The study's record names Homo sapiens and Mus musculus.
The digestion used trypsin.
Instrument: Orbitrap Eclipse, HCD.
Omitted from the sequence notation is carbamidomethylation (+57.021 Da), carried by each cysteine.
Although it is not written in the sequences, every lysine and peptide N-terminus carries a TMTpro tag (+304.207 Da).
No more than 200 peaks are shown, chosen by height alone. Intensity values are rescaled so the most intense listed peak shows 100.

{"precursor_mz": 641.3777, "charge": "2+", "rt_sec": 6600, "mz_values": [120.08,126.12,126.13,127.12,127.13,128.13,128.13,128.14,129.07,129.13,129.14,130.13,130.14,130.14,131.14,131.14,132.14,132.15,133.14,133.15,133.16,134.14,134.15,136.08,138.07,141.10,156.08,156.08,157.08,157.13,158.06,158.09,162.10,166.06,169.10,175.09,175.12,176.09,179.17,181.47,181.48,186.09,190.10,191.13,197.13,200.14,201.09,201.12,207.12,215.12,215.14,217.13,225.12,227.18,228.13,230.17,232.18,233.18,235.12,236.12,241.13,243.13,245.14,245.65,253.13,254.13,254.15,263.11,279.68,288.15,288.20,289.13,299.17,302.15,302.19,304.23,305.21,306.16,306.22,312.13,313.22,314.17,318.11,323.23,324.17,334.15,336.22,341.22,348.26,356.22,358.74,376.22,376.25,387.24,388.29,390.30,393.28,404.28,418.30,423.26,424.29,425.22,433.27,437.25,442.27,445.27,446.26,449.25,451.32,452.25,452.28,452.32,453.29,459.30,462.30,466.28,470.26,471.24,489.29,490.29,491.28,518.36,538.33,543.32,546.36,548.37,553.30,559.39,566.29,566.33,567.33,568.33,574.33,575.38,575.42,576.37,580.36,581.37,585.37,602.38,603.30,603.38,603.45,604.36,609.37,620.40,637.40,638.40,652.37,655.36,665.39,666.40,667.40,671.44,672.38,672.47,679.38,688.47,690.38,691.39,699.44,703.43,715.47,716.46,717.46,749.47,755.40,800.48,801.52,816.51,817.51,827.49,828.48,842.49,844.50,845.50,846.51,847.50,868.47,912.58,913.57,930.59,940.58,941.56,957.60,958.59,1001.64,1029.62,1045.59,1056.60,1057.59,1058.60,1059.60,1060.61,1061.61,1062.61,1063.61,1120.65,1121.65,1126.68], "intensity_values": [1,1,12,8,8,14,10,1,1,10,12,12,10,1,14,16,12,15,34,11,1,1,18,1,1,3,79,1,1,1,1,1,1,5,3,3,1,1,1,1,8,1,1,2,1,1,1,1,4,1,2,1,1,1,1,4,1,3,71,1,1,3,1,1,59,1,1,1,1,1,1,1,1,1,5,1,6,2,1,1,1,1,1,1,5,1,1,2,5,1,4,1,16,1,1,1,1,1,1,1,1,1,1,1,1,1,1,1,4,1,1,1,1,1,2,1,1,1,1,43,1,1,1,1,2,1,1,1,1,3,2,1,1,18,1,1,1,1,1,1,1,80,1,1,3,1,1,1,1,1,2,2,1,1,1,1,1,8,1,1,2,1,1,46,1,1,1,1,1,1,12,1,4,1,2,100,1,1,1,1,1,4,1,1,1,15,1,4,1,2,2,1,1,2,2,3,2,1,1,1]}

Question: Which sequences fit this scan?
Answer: ANLLEIAPH [99%]

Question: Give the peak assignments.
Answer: 126.12 tag reporter; 126.13 tag reporter; 127.12 tag reporter; 127.13 tag reporter; 128.13 tag reporter; 128.13 tag reporter; 128.14 tag reporter; 129.13 tag reporter; 129.14 tag reporter; 130.13 tag reporter; 130.14 tag reporter; 130.14 tag reporter; 131.14 tag reporter; 131.14 tag reporter; 132.14 tag reporter; 132.15 tag reporter; 133.14 tag reporter; 133.15 tag reporter; 133.16 tag reporter; 134.14 tag reporter; 134.15 tag reporter; 138.07 y1-18; 141.10 internal-AP-28; 156.08 y1; 157.08 y1 13C; 169.10 internal-AP; 200.14 internal-NL-28; 215.14 internal-LE-28; 225.12 internal-LE-18; 227.18 internal-LL; 228.13 internal-NL; 235.12 y2-18; 236.12 y2-18 13C; 243.13 internal-LE; 253.13 y2; 254.13 y2 13C; 305.21 whole tag; 306.16 y3-18; 306.22 whole tag 13C; 314.17 internal-EIA; 324.17 y3; 341.22 internal-NLL; 348.26 a1; 356.22 internal-LLE; 376.25 b1; 437.25 y4; 462.30 a2; 470.26 internal-NLLE; 490.29 b2; 566.29 y5; 575.38 a3; 585.37 b3-18; 603.38 b3; 679.38 y6; 688.47 a4; 699.44 b4-17; 716.46 b4; 717.46 b4 13C; 817.51 a5; 827.49 b5-18; 828.48 b5-17; 845.50 b5; 846.51 b5 13C; 930.59 a6; 940.58 b6-18; 941.56 b6-17; 958.59 b6; 1001.64 a7; 1029.62 b7; 1126.68 b8

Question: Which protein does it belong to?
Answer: Glycerol-3-phosphate dehydrogenase, mitochondrial (GPD2, P43304, Homo sapiens), residues 145 to 153; number of other genes with the same peptide: 1.

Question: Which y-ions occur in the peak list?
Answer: y1, y2, y3, y4, y5 and y6.

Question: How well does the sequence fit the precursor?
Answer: -0.4 ppm, based on a calculated m/z of 641.3779.